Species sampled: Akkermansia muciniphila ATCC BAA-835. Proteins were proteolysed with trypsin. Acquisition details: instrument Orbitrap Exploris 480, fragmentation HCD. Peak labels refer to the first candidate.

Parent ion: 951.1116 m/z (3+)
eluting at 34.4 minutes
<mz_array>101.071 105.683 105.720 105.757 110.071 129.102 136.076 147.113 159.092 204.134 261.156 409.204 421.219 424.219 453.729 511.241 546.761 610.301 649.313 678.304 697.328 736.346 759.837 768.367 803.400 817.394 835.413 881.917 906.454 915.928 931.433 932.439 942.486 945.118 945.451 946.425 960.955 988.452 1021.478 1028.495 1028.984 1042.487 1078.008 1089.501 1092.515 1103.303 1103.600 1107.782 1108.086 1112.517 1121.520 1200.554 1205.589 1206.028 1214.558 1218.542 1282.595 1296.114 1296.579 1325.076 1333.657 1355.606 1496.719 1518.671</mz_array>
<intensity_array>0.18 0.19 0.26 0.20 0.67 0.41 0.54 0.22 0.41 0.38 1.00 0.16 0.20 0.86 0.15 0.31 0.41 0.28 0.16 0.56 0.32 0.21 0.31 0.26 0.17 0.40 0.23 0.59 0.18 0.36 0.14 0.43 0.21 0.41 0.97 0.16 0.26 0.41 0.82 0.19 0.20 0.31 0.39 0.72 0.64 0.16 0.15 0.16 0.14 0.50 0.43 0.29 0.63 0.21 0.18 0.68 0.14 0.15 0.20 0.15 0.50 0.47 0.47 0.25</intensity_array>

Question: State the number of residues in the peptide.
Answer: Length: 25 residues.

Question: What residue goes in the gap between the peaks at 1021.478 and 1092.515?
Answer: A residue mass of 71.037, that of alanine (A), matches the observed gap of 71.037.

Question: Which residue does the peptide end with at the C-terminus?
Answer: Residue: lysine (K).

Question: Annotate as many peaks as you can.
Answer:
| m/z | ion |
|---|---|
| 101.071 | Q immonium |
| 110.071 | H immonium |
| 129.102 | y(1)-H2O |
| 136.076 | Y immonium |
| 147.113 | y(1) |
| 159.092 | W immonium |
| 204.134 | y(2) |
| 261.156 | y(3) |
| 409.204 | b(7)-H2O^2 |
| 421.219 | b(3) |
| 424.219 | y(4) |
| 453.729 | b(8)^2 |
| 511.241 | b(9)^2 |
| 546.761 | b(10)^2 |
| 610.301 | y(5) |
| 649.313 | b(5) |
| 678.304 | y(12)^2 |
| 697.328 | y(6) |
| 736.346 | b(6) |
| 759.837 | y(13)^2 |
| 768.367 | y(7) |
| 817.394 | b(14)^2 |
| 835.413 | b(7) |
| 881.917 | b(15)^2 |
| 906.454 | b(8) |
| 915.928 | y(16)^2 |
| 931.433 | y(8) |
| 932.439 | b(16)^2 |
| 960.955 | b(17)^2 |
| 988.452 | y(9) |
| 1021.478 | b(9) |
| 1042.487 | b(18)^2 |
| 1078.008 | b(19)^2 |
| 1089.501 | y(10) |
| 1092.515 | b(10) |
| 1112.517 | b(20)-H2O^2 |
| 1121.520 | b(20)^2 |
| 1205.589 | b(11) |
| 1214.558 | b(21)^2 |
| 1218.542 | y(11) |
| 1333.657 | b(12) |
| 1355.606 | y(12) |
| 1496.719 | b(13) |
| 1518.671 | y(13) |

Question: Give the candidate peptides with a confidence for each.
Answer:
#1 RYTPMSVADALQYHETGYASWYGGK (prob. 0.99)

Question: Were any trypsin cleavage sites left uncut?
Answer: Missed after R1; count 1.